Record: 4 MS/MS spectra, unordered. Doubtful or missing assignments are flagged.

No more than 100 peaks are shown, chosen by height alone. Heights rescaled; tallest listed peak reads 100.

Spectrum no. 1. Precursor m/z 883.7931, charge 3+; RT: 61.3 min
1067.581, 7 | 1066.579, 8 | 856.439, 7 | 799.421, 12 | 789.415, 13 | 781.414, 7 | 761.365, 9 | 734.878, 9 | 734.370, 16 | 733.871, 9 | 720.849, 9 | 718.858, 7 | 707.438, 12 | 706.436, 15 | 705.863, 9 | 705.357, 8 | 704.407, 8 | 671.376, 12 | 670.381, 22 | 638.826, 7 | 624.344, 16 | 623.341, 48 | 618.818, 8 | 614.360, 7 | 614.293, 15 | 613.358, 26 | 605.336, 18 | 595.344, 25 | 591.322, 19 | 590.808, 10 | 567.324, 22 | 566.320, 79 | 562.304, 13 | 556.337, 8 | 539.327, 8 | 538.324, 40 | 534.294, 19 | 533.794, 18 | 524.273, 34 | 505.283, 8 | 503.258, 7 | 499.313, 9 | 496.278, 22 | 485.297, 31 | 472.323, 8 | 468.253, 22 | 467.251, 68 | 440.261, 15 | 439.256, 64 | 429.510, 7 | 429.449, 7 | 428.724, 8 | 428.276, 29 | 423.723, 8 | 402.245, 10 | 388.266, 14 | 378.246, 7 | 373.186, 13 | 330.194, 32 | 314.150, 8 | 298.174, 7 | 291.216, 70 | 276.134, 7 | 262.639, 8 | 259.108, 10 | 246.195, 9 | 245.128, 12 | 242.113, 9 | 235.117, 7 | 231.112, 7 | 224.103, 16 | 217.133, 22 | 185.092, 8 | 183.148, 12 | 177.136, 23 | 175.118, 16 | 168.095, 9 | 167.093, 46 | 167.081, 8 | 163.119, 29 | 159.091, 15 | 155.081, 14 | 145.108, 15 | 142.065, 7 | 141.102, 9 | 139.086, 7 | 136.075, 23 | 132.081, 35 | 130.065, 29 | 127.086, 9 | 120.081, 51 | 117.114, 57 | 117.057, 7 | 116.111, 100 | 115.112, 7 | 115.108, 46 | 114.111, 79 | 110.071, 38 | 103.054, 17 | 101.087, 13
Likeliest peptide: [iTRAQ4plex]-GQHVPGSPFQFTVGPLGEGGAH[Carbamidomethyl]K[iTRAQ4plex]
Conf.: 50%
Other contenders: [iTRAQ4plex]-GQHVPGSPFQFTVGPLGE[Carbamidomethyl]GGAHK[iTRAQ4plex] 20%
Fragment ions (top candidate):
- 116.11: tag reporter
- 114.11: tag reporter
- 566.32: b4
- 291.22: y1
- 467.25: b3
- 439.26: a3
- 117.11: tag reporter
- 120.08: imm(F)
- 115.11: tag reporter
- 538.32: y3-H2O
- 110.07: imm(H)
- 330.19: b2
- 485.30: y2
- 613.36: y4
- 595.34: y4-H2O
- 670.38: y5
- 567.32: b4 M+1
- 468.25: b3 M+1
- 534.29: y9^2 M+1
- 533.79: y9^2
- 224.10: internal PGS-H2O
- 145.11: tag ion
- 614.29: internal PGSPFQ
- 440.26: a3 M+1
- 789.42: b7-H2O
- 373.19: internal PFQ
- 562.30: y10^2
- 799.42: y6
- 242.11: internal PGS
- 705.86: b12-H2O^2 M+1
- 556.34: y3
- 705.36: b12-H2O^2
- 428.72: y7^2
- 1066.58: y9
- 539.33: y3-H2O M+1
- 856.44: y7
- 115.11: tag reporter
- 614.36: y4 M+1
- 781.41: y6-H2O
- 1067.58: y9 M+1

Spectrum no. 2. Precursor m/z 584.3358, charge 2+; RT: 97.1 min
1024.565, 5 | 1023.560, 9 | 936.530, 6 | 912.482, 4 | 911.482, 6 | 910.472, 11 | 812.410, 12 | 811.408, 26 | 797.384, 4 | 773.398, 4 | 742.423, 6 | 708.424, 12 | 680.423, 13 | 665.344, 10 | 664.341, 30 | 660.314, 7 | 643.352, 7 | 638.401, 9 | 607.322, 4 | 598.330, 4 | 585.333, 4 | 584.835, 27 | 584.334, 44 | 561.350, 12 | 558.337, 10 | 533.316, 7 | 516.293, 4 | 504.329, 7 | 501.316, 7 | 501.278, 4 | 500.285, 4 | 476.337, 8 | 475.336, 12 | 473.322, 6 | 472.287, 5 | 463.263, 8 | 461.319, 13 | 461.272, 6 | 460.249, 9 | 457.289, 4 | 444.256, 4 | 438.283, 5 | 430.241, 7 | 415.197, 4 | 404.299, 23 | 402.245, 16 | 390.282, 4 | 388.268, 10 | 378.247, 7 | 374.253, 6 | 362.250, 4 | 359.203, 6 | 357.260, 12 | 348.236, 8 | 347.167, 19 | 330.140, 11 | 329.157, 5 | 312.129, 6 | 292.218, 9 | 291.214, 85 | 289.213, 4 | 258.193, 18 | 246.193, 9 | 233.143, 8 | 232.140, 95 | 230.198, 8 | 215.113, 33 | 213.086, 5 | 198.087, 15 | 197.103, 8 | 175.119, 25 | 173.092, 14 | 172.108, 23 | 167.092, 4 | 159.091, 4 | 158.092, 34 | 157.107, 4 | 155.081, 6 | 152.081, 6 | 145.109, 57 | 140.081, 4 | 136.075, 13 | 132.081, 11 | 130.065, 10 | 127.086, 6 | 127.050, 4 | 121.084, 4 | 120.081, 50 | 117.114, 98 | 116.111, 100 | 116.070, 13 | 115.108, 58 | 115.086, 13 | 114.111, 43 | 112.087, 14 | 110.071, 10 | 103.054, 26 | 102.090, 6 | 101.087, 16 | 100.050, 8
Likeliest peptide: [iTRAQ4plex]-LVFGFLN[Deamidated]GR
Conf.: 99%
Mods: an iTRAQ 4-plex tag on the N-terminus and deamidation on N7
Formula: C53[13C]3H86N13[15N]O13
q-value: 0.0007
Stretches of unproven order: none
Fragment ions:
- 116.11: tag reporter
- 117.11: tag reporter
- 232.14: y2
- 115.11: tag reporter
- 145.11: tag ion
- 120.08: imm(F)
- 584.33: prec^2
- 114.11: tag reporter
- 158.09: y1-NH3
- 215.11: y2-NH3
- 664.34: y6
- 584.84: prec^2 M+1
- 811.41: y7
- 175.12: y1
- 347.17: y3
- 258.19: b1
- 112.09: imm(R-NH3)
- 680.42: a5
- 357.26: b2
- 812.41: y7 M+1
- 561.35: b4
- 708.42: b5
- 330.14: y3-NH3
- 910.47: y8
- 665.34: y6 M+1
- 460.25: y4
- 230.20: a1
- 233.14: y2 M+1
- 504.33: b3
- 911.48: y8 M+1
- 936.53: b7
- 329.16: y3-H2O
- 157.11: y1-H2O
- 607.32: y5
- 121.08: imm(F) M+1
- 912.48: y8 M+2
- 585.33: prec^2 M+2

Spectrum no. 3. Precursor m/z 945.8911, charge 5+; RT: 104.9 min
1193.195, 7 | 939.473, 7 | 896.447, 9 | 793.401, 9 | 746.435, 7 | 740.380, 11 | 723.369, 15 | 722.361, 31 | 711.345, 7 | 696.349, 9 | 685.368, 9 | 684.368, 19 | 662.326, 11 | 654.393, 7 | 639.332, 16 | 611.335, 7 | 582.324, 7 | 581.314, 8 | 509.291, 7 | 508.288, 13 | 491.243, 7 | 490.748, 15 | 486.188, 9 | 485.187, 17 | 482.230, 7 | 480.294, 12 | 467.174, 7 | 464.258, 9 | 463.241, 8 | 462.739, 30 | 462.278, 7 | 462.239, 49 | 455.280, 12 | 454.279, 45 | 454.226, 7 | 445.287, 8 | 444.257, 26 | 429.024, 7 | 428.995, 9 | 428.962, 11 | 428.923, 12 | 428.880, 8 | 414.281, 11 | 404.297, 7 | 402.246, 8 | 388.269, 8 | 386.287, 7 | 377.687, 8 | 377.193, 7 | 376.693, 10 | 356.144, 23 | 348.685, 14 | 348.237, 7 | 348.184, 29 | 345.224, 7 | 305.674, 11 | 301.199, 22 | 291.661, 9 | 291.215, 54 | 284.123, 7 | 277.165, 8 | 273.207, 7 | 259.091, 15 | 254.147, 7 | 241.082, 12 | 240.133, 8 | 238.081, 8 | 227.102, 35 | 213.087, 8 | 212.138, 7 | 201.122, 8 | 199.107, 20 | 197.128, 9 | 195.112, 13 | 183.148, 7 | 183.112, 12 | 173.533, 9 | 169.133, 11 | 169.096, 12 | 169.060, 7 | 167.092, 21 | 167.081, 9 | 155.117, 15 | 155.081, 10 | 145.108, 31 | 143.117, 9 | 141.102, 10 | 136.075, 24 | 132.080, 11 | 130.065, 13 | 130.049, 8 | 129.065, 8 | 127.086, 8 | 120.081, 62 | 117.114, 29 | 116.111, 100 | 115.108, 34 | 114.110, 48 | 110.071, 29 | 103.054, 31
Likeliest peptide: [iTRAQ4plex]-VTYMTAQGDPEEEVIGTVMVPGSQNN[Deamidated]LLLK[iTRAQ4plex]PLLPDTEYK[iTRAQ4plex] via the M+2 peak
Conf.: 30%
Other contenders: [iTRAQ4plex]-VTYMTAQGDPEEEVIGTVMVPGSQN[Deamidated]NLLLK[iTRAQ4plex]PLLPDTEYK[iTRAQ4plex] via the M+2 peak 30%; [iTRAQ4plex]-VTYMTAQGDPEEEVIGTVMVPGSQNNLLLK[iTRAQ4plex]PLLPDTEYK[iTRAQ4plex] via the M+3 peak 20%; [iTRAQ4plex]-VTYMTAQGDPEEEVIGTVMVPGSQ[Deamidated]NNLLLK[iTRAQ4plex]PLLPDTEYK[iTRAQ4plex] via the M+2 peak 10%
Fragment ions (top candidate):
- 116.11: tag reporter
- 291.22: y1
- 114.11: tag reporter
- 454.28: y2
- 115.11: tag reporter
- 722.36: b5-H2O
- 145.11: tag ion
- 117.11: tag reporter
- 136.08: imm(Y)
- 356.14: internal PEE
- 684.37: y4
- 485.19: internal PEEE
- 639.33: b4
- 723.37: b5-H2O M+1
- 508.29: b3
- 480.29: a3
- 455.28: y2 M+1
- 740.38: b5
- 793.40: b6-H2O
- 486.19: internal PEEE M+1
- 896.45: y6
- 685.37: y4 M+1
- 254.15: internal VPG
- 939.47: b7
- 509.29: b3 M+1
- 273.21: y1-H2O
- 611.34: a4
- 746.44: y10^2
- 345.22: b2

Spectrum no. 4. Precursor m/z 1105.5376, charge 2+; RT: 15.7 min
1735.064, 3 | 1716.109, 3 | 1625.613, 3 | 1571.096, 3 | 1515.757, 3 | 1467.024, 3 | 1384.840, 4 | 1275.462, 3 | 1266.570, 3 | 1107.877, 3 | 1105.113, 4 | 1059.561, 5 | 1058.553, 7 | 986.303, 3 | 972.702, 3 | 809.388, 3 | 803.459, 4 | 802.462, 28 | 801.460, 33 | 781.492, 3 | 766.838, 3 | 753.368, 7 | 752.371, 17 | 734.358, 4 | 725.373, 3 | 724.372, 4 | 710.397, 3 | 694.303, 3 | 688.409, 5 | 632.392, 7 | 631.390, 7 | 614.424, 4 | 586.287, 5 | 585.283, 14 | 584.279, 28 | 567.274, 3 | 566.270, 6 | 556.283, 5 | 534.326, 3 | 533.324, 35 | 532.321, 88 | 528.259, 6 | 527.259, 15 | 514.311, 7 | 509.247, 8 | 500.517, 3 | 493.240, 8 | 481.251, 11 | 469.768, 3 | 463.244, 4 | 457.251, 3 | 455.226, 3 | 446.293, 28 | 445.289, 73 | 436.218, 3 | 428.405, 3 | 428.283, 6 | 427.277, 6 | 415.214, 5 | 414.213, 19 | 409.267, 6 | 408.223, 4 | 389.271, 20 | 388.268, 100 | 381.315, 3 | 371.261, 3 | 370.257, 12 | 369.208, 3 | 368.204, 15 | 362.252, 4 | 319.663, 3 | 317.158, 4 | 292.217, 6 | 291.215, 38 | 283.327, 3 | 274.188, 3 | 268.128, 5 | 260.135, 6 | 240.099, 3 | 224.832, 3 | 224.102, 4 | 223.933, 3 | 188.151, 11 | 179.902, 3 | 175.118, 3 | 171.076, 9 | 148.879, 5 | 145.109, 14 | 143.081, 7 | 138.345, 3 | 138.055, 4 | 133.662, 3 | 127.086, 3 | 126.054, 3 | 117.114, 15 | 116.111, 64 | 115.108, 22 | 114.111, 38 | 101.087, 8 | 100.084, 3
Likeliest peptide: [iTRAQ4plex]-DGPP[Oxidation]GPAGNTGAP[Oxidation]GSP[Oxidation]GVSGPK[iTRAQ4plex]
Conf.: 40%
Fragment ions:
- 388.27: y2
- 532.32: y4
- 445.29: y3
- 116.11: tag reporter
- 291.22: y1
- 114.11: tag reporter
- 533.32: y4 M+1
- 801.46: y7
- 584.28: b5
- 802.46: y7 M+1
- 446.29: y3 M+1
- 115.11: tag reporter
- 389.27: y2 M+1
- 414.21: b3
- 752.37: b7
- 117.11: tag reporter
- 527.26: b4
- 585.28: b5 M+1
- 145.11: tag ion
- 370.26: y2-H2O
- 171.08: internal P[Oxidation]G
- 509.25: b4-H2O
- 493.24: internal PP[Oxidation]GPAG
- 631.39: y5
- 143.08: internal P[Oxidation]G-CO
- 514.31: y4-H2O
- 1058.55: y10
- 753.37: b7 M+1
- 260.14: b1
- 427.28: y3-H2O
- 528.26: b4 M+1
- 566.27: b5-H2O
- 292.22: y1 M+1
- 268.13: internal GPP[Oxidation]
- 556.28: a5
- 1059.56: y10 M+1
- 688.41: y6
- 586.29: b5 M+2
- 415.21: b3 M+1
- 317.16: b2
- 803.46: y7 M+2
- 734.36: b7-H2O
- 724.37: a7
- 534.33: y4 M+2
- 567.27: b5-H2O M+1
- 725.37: a7 M+1
- 371.26: y2-H2O M+1
- 436.22: internal PP[Oxidation]GPA
- 274.19: y1-NH3
- 809.39: b8

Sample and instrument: The biological material was derived from Homo sapiens. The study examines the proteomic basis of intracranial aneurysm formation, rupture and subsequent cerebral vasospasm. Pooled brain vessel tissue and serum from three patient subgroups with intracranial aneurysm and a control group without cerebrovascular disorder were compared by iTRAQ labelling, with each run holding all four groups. Experimental condition: material: brain vessel tissue; groups in itraq mix: control and three intracranial aneurysm subgroups (pooled). The enzyme used for digestion was trypsin. How were the spectra acquired? On LTQ Orbitrap, using HCD.